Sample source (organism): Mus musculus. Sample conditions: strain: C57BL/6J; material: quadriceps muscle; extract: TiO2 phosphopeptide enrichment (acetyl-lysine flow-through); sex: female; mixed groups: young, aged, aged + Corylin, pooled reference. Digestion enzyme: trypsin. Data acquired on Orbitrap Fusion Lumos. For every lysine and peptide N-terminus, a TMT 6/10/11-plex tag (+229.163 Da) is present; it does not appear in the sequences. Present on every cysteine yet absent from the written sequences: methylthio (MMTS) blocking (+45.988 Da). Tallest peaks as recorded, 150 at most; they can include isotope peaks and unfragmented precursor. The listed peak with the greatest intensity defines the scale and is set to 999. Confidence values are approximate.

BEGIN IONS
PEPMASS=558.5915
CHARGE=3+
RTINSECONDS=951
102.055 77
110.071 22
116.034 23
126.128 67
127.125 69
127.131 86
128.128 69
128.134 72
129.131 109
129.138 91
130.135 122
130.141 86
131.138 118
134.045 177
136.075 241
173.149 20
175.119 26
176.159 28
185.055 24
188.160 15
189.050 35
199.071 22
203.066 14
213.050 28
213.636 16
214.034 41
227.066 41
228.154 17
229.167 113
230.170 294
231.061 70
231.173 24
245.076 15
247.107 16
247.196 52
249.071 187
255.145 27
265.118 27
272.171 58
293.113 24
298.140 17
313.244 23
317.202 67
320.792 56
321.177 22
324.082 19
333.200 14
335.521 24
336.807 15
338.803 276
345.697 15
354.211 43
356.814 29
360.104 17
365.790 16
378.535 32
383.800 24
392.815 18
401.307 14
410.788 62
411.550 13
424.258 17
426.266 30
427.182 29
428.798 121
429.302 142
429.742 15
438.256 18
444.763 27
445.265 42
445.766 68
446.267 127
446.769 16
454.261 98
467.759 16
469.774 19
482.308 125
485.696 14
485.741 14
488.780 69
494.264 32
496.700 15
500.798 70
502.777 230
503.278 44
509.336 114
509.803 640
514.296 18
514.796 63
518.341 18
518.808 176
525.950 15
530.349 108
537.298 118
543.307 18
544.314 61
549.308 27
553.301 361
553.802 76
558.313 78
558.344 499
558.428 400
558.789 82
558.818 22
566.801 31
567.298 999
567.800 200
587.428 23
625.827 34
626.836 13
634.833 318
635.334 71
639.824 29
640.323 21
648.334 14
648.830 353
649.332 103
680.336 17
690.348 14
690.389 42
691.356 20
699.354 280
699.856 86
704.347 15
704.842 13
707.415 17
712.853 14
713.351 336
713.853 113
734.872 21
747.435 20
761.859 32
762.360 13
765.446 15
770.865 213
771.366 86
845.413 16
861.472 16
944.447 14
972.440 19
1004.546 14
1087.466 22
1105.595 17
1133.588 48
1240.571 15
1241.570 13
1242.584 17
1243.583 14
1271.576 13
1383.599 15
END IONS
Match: SHPRPAEEYEDD
How sure: 99%
Modifications: only the fixed ones | Formula: C68[13C]4H105N18[15N]O27 | Error: -0.3 ppm | Bonds covered: 9 of 11 | From protein: Titin (Ttn, A2ASS6) | Residues: 34081-34092 | Protein's organism: Mus musculus | Termini: one end was not made by the enzyme
Identified fragments:
immonium E: 102.055
immonium H: 110.071
y1-H2O: 116.034
reporter ion: 126.128
reporter ion: 127.125
reporter ion: 127.131
reporter ion: 128.128
reporter ion: 128.134
reporter ion: 129.131
reporter ion: 129.138
reporter ion: 130.135
reporter ion: 130.141
reporter ion: 131.138
y1: 134.045
immonium Y: 136.075
tag ion: 230.170
y2-H2O: 231.061
tag ion 13C: 231.173
y2: 249.071
int(PAE): 298.140
b1: 317.202
b4-NH3(2+): 345.697
b4(2+): 354.211
y3-H2O: 360.104
a2: 426.266
int(PAEE): 427.182
b6-NH3(2+): 429.742
b6(2+): 438.256
b2: 454.261
b7-NH3(2+): 494.264
b7(2+): 502.777
b7(2+) 13C: 503.278
b8(2+): 567.298
b8(2+) 13C: 567.800
b9-H2O(2+): 639.824
b9-H2O(2+) 13C: 640.323
b9(2+): 648.830
b9(2+) 13C: 649.332
int(PRPAEE): 680.336
b4-NH3: 690.389
b10-H2O(2+): 704.347
b4: 707.415
b10(2+): 713.351
b10(2+) 13C: 713.853
b11-H2O(2+): 761.859
b11-H2O(2+) 13C: 762.360
b11(2+): 770.865
b11(2+) 13C: 771.366
b7: 1004.546
a8: 1105.595
b8: 1133.588